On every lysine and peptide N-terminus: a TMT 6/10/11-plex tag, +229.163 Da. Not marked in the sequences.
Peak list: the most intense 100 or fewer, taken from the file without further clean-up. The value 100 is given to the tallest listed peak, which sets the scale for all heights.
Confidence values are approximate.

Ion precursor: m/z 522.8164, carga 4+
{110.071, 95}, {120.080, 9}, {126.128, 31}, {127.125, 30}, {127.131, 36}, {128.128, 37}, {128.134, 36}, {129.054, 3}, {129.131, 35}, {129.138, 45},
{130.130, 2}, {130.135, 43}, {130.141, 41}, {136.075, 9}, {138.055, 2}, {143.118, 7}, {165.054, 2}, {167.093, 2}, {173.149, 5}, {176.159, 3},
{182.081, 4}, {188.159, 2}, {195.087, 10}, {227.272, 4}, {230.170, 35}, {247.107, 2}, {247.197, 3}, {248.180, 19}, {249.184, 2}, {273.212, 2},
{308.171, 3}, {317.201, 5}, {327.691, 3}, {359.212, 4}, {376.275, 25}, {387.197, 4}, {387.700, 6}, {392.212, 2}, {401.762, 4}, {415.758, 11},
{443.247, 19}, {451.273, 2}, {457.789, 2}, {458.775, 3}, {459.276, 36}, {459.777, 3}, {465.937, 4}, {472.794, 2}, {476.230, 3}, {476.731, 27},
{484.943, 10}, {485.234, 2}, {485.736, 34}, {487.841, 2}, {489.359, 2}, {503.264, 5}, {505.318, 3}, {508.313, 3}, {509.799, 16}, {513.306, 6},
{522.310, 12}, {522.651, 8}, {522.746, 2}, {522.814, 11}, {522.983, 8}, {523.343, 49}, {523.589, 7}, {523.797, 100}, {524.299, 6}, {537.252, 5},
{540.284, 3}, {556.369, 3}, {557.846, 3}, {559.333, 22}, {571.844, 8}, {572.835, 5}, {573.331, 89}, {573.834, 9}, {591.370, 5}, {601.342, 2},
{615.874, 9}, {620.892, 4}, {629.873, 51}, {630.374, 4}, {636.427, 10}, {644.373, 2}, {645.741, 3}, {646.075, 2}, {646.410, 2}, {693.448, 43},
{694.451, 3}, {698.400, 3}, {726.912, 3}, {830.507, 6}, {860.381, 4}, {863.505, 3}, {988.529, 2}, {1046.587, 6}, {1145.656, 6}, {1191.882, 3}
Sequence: KTNDEVIHGIFK
Posterior probability: 0.98
Other contenders: none found
Calculated monoisotopic mass: 2087.2348 Da | Precursor error: +0.8 ppm | Bond coverage: 8 of 11 | Protein match: Transportin-3 (TNPO3, Q9Y5L0) | Taxon: Homo sapiens | Residues whose order the peaks leave open: K1-N3, I10-F11
Fragment annotation:
110.071 immonium H
120.080 immonium F
126.128 reporter ion
127.125 reporter ion
127.131 reporter ion
128.128 reporter ion
128.134 reporter ion
129.131 reporter ion
129.138 reporter ion
130.130 reporter ion
130.135 reporter ion
130.141 reporter ion
167.093 internal HG-CO
195.087 internal HG
230.170 whole tag
308.171 internal IHG
376.275 y1
401.762 b3++
415.758 y5++
459.276 b4++
459.777 b4++ isotope
465.937 b8+++
484.943 b9+++
522.814 prec++++
573.331 b6++
573.834 b6++ isotope
629.873 b7++
630.374 b7++ isotope
636.427 y3
693.448 y4
694.451 y4 isotope
698.400 b8++
726.912 b9++
830.507 y5
1046.587 b5
1145.656 b6

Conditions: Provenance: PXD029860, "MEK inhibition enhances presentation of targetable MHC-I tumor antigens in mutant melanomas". Source organism: Homo sapiens. Recorded for this sample: strain: SK-MEL-28; material: melanoma cells. Digestion was done with trypsin. Tandem mass spectra were obtained on Orbitrap Exploris 480 by means of HCD fragmentation.